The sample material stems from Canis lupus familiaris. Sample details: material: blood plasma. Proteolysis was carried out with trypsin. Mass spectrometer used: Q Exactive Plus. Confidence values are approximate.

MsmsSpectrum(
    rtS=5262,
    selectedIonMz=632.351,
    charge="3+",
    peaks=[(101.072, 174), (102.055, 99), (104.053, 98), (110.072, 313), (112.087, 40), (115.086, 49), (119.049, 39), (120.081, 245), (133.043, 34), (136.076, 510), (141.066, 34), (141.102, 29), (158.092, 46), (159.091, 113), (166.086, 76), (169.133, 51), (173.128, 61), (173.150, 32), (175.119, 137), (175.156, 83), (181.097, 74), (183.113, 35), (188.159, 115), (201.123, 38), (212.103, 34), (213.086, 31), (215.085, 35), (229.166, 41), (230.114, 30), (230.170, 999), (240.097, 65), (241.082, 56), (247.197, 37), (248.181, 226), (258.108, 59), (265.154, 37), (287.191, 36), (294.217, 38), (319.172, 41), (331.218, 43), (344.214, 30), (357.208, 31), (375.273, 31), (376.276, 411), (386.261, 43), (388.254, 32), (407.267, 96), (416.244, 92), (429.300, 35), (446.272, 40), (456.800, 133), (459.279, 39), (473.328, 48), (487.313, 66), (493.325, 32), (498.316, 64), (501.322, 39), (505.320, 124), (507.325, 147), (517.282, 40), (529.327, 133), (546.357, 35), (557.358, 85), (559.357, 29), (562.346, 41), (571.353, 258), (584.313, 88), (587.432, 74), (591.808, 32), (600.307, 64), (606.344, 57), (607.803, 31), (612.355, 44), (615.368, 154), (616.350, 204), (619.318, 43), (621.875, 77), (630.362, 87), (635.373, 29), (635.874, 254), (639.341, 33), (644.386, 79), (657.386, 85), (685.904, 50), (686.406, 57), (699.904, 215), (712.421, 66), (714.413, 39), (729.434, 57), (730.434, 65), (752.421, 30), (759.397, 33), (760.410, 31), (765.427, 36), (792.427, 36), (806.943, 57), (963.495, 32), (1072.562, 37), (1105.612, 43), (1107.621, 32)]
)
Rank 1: [TMT6plex]-K[TMT6plex]PEVTQEQMTVF 99%
Formula: C79[13C]8H141N17[15N]2O25S
Calculated monoisotopic mass: 1894.0276 Da
Bond coverage: 10 of 11
Observed mass: 1894.031 Da
Order taken from the database: P2-E3
Peak labels:
| m/z | ion |
|---|---|
| 101.072 | imm(Q) |
| 102.055 | imm(E) |
| 104.053 | imm(M) |
| 120.081 | imm(F) |
| 166.086 | y_1 |
| 230.170 | cleaved tag |
| 265.154 | y_2 |
| 294.217 | b_1++ |
| 407.267 | b_3++ |
| 456.800 | b_4++ |
| 498.316 | b_5-H2O++ |
| 507.325 | b_5++ |
| 562.346 | b_6-H2O++ |
| 571.353 | b_6++ |
| 587.432 | b_1 |
| 635.874 | b_7++ |
| 699.904 | b_8++ |
| 765.427 | b_9++ |
| 806.943 | b_10-H2O++ |